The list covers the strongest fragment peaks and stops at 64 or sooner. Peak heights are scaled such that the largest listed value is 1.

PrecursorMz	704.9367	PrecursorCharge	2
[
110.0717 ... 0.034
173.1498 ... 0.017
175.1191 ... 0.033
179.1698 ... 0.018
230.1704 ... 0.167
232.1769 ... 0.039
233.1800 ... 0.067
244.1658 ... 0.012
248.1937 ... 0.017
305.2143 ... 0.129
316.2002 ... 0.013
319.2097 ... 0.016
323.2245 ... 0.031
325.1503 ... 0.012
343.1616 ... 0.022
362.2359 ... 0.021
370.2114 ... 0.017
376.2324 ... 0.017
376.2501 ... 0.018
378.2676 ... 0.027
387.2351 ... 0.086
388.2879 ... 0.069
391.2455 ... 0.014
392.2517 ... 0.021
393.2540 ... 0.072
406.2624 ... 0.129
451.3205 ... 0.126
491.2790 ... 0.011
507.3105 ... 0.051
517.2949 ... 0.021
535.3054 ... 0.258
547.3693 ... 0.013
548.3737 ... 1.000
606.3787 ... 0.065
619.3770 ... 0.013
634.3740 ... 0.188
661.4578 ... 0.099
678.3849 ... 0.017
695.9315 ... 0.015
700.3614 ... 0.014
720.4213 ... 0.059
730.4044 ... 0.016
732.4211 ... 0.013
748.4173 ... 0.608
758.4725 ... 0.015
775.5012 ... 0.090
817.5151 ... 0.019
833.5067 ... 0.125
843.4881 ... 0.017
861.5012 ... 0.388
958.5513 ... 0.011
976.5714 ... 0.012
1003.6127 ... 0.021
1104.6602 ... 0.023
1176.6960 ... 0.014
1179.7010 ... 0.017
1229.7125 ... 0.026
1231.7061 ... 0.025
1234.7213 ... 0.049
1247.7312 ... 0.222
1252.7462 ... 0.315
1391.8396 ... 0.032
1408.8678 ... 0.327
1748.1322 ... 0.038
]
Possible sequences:
* (+304.21)-TEVNLPK(+304.21) (high)
PTMs: a TMTpro tag on the N-terminus and a TMTpro tag on K7
Intensity explained: 70%
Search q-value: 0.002
Observed mass: 1407.859 Da
Order taken from the database: none
Peak assignments:
[
110.0717 ... 0.034 <?>
173.1498 ... 0.017 <?>
175.1191 ... 0.033 <?>
179.1698 ... 0.018 <?>
230.1704 ... 0.167 <?>
232.1769 ... 0.039 <?>
233.1800 ... 0.067 <?>
244.1658 ... 0.012 <?>
248.1937 ... 0.017 <?>
305.2143 ... 0.129 <intact tag>
316.2002 ... 0.013 <?>
319.2097 ... 0.016 <?>
323.2245 ... 0.031 <?>
325.1503 ... 0.012 <internal EVN-H2O>
343.1616 ... 0.022 <internal EVN>
362.2359 ... 0.021 <?>
370.2114 ... 0.017 <?>
376.2324 ... 0.017 <?>
376.2501 ... 0.018 <?>
378.2676 ... 0.027 <a1>
387.2351 ... 0.086 <?>
388.2879 ... 0.069 <?>
391.2455 ... 0.014 <?>
392.2517 ... 0.021 <?>
393.2540 ... 0.072 <?>
406.2624 ... 0.129 <b1>
451.3205 ... 0.126 <y1>
491.2790 ... 0.011 <?>
507.3105 ... 0.051 <a2>
517.2949 ... 0.021 <b2-H2O>
535.3054 ... 0.258 <b2>
547.3693 ... 0.013 <?>
548.3737 ... 1.000 <y2>
606.3787 ... 0.065 <a3>
619.3770 ... 0.013 <?>
634.3740 ... 0.188 <b3>
661.4578 ... 0.099 <y3>
678.3849 ... 0.017 <?>
695.9315 ... 0.015 <precursor-H2O(2+)>
700.3614 ... 0.014 <?>
720.4213 ... 0.059 <a4>
730.4044 ... 0.016 <b4-H2O>
732.4211 ... 0.013 <?>
748.4173 ... 0.608 <b4>
758.4725 ... 0.015 <y4-NH3>
775.5012 ... 0.090 <y4>
817.5151 ... 0.019 <?>
833.5067 ... 0.125 <a5>
843.4881 ... 0.017 <b5-H2O>
861.5012 ... 0.388 <b5>
958.5513 ... 0.011 <b6>
976.5714 ... 0.012 <?>
1003.6127 ... 0.021 <y6>
1104.6602 ... 0.023 <?>
1176.6960 ... 0.014 <?>
1179.7010 ... 0.017 <?>
1229.7125 ... 0.026 <?>
1231.7061 ... 0.025 <?>
1234.7213 ... 0.049 <?>
1247.7312 ... 0.222 <?>
1252.7462 ... 0.315 <?>
1391.8396 ... 0.032 <?>
1408.8678 ... 0.327 <precursor>
1748.1322 ... 0.038 <?>
]

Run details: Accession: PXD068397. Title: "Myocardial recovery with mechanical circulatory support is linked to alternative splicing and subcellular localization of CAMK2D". Taxonomy: Homo sapiens. The digest was prepared with trypsin. The experiment used Q Exactive HF-X as its mass spectrometer. Note that fragments of known charge are reported as if singly charged.